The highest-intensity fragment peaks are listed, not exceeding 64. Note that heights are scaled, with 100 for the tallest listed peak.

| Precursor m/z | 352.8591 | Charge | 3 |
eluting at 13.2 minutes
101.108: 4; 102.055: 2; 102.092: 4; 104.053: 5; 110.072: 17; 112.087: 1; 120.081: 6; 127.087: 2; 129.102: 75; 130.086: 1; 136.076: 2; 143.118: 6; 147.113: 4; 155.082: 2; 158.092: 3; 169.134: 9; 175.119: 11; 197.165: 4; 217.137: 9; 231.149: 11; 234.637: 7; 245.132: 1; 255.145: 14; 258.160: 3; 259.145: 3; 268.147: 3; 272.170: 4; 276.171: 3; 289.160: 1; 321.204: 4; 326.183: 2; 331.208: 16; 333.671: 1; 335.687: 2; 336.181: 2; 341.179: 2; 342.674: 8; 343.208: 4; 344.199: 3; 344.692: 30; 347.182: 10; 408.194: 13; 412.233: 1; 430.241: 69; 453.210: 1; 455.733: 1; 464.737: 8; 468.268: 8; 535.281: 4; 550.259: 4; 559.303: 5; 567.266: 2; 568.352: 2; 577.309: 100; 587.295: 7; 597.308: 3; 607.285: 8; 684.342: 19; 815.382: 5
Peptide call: KLMSEHGVR
Confidence in the match: high, 99%
Runners-up: none close
Precursor error: +0.8 ppm
Share of listed intensity explained: 25%
Backbone bonds with an ion: 7 of 8
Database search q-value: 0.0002
Protein match: Succinate--CoA ligase [GDP-forming] subunit beta, mitochondrial (Suclg2, Q9Z2I8)
Taxon: Mus musculus
Ion assignments: 101.11 is a1+; 102.06 is E immonium; 104.05 is M immonium; 110.07 is H immonium; 112.09 is R-NH3 immonium; 158.09 is y1-NH3+; 175.12 is y1+; 234.64 is y4++; 331.21 is y3+; 333.67 is y6-H2O++; 342.67 is y6++; 347.18 is prec-NH3+++; 408.19 is y7++; 455.73 is y8-H2O++; 464.74 is y8++; 468.27 is y4+; 597.31 is y5+; 684.34 is y6+; 815.38 is y7+

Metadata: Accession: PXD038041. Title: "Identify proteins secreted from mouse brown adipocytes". Sample from Mus musculus. Sample conditions: strain: immortalized brown preadipocytes; material: conditioned medium of differentiated brown adipocytes; medium: serum-free medium, 24 h; extract: 3-kDa concentrated secreted proteins, in-gel tryptic digest. The protein sample was treated with trypsin for digestion. Instrument = Q Exactive.